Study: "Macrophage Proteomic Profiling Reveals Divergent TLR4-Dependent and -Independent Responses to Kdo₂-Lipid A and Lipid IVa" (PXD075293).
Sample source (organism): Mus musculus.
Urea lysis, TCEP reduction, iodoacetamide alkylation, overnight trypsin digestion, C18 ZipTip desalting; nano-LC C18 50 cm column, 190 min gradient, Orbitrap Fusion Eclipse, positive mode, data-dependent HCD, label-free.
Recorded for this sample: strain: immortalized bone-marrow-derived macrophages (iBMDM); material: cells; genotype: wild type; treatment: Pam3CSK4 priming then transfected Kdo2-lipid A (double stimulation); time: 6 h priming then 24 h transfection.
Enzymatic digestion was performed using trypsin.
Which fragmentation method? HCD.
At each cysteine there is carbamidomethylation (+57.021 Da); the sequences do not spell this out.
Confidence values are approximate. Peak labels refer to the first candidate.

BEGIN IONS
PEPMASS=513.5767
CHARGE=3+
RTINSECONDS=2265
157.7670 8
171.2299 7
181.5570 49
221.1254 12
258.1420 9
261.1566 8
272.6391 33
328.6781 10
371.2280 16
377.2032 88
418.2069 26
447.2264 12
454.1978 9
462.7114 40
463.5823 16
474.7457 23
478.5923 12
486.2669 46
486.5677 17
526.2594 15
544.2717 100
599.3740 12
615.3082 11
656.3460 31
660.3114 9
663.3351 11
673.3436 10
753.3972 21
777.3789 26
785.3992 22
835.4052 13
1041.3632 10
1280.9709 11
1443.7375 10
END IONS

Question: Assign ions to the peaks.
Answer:
544.2717  y(5)+
462.7114  b(7)++
272.6391  y(5)++
777.3789  b(6)+
371.2280  b(3)+
526.2594  y(5)-H2O+
447.2264  y(4)+
615.3082  y(6)+
663.3351  b(5)+
454.1978  b(7)-NH3++
258.1420  b(2)+
261.1566  y(2)+

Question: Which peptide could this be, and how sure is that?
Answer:
- KEIYENM[Oxidation]APGENK: 99%

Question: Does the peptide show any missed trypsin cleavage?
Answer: The count is 1, after K1.

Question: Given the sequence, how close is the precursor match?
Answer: The expected m/z is 513.5767, making the error 0.0 ppm.

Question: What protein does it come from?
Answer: 26S proteasome non-ATPase regulatory subunit 2 (Psmd2, Q8VDM4), residues 107 to 119.

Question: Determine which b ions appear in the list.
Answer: b2, b3, b5, b6 and b7.